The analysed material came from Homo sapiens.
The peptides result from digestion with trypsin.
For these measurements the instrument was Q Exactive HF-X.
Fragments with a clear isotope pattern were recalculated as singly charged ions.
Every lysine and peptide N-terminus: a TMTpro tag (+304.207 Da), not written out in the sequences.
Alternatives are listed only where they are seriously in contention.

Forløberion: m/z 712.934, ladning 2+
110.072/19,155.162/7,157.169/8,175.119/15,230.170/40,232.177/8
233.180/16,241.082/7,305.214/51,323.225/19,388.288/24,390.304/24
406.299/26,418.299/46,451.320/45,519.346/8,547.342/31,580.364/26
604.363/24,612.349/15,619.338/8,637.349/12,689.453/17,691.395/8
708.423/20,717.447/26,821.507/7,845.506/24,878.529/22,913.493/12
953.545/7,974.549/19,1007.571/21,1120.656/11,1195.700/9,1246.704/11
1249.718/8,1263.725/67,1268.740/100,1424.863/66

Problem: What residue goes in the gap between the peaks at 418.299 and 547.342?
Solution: That is a gap of 129.043, so it matches glutamate (E) (residue mass 129.043).

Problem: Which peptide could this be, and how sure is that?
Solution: LEGLQEK
Match probability: 98%
Next best: none

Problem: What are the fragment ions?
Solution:
305.214,whole tag
390.304,a1
418.299,b1
451.320,y1
519.346,a2
547.342,b2
580.364,y2
604.363,b3
689.453,a4
691.395,y3-NH3
708.423,y3
717.447,b4
821.507,y4
845.506,b5
878.529,y5
974.549,b6
1007.571,y6
1424.863,precursor

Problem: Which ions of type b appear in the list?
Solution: b1, b2, b3, b4, b5 and b6.

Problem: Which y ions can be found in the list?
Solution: y1, y2, y3, y4, y5 and y6.

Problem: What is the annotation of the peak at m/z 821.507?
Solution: mz=821.507; ion=y4; description=the last 4 residues (LQEK), charge 1+

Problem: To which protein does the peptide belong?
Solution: Endothelial cell-selective adhesion molecule (ESAM, Q96AP7), residues 113 to 119.